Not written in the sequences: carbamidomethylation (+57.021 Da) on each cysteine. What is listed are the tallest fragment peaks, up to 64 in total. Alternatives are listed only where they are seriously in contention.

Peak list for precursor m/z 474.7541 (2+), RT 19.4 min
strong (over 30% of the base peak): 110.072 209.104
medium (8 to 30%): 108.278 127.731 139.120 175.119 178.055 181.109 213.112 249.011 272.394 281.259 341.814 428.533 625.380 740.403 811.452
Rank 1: HADHVTIR
Assignment confidence: secure
Mods: none; Chemical formula: C40H65N15O12; Mass error: -0.1 ppm; Backbone bonds with an ion: 3 of 7; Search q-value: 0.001; Taxon: Leishmania tarentolae; Neutral mass: 947.494 Da
Identified fragments: {"110.072": "Imm-H", "175.119": "y1", "181.109": "a2", "209.104": "b2", "625.380": "y5", "740.403": "y6"}

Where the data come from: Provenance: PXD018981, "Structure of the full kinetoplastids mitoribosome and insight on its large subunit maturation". The study's record names Leishmania tarentolae and Trypanosoma cruzi cruzi. Protein digestion was performed with trypsin. Run on Q Exactive.